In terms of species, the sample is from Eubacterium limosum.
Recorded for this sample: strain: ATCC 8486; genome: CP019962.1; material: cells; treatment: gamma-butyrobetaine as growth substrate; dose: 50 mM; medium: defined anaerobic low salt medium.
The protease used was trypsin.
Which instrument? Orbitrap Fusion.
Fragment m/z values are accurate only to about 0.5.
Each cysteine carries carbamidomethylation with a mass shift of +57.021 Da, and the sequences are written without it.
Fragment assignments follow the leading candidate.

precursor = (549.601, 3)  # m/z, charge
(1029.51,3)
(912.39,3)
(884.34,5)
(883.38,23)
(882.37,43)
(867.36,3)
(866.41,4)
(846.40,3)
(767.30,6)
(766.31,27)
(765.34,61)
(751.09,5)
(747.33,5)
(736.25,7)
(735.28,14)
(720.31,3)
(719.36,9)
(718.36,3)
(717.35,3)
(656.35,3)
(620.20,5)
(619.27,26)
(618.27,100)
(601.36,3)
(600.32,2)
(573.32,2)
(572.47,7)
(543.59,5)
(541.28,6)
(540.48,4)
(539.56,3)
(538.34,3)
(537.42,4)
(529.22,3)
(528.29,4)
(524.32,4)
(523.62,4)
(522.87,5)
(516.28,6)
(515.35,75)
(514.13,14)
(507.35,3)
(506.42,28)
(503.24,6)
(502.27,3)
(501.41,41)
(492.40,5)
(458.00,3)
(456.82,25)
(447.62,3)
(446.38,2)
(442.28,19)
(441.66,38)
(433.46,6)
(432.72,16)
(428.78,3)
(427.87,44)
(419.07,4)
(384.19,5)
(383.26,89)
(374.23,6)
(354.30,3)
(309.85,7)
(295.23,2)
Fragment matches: y5 503.24, y6 +N(+0.98) 618.27, y7 +F 765.34, y7++ 383.26, y8 +F 912.39, y8++ 456.82, b6 735.28, b7 +F 882.37, b7++ 441.66, b8 +F 1029.51, b8++ 515.35, b7-H2O++ 432.72, b8-H2O++ 506.42, y6 isotope 619.27, b6 isotope 736.25, y7 isotope 766.31, b7 isotope 883.38
Leading candidate: YAHVTYFFN(+0.98)GGLEK
Probability correct: 0.99
Chemical formula: C79H107N17O22; Calculated mass: 1645.7777 Da; Matched intensity: 67%; Bond coverage: 4 of 13; Source protein: 2,3-bisphosphoglycerate-independent phosphoglycerate mutase (gpmI, A0AAC9QRA7); Position in protein: 334-347; Species: Eubacterium limosum